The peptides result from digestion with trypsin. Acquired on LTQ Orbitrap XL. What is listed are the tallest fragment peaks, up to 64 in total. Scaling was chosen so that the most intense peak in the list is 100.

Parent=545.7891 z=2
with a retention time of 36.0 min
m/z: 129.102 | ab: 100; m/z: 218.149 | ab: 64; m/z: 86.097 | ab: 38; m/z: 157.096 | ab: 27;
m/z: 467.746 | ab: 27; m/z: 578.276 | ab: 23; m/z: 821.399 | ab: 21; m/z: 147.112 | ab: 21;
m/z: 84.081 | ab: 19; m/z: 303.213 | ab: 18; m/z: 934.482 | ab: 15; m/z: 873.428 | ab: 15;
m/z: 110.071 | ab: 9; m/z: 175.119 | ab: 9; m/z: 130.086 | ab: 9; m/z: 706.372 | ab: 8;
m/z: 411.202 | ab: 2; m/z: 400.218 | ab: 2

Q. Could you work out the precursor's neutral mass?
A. (m/z − 1.00728) × 2 = 1089.564 Da.

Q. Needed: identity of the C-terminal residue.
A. Lysine, written K.

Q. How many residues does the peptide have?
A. 11 amino acid residues.

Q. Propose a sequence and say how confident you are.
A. {"GVLDKSSADAK": 0.99}

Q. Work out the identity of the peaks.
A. 147.112 [y1] | 218.149 [y2] | 578.276 [y6] | 706.372 [y7] | 821.399 [y8] | 411.202 [y8^2] | 934.482 [y9] | 467.746 [y9^2] | 157.096 [b2] | 873.428 [b9] | 130.086 [y1-NH3] | 129.102 [a2] | 84.081 [K-NH3 immonium] | 86.097 [L/I immonium]

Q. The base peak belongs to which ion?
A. m/z 129.102 represents a2, namely the first 2 residues (GV), charge 1+, minus CO.

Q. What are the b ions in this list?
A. b2 and b9.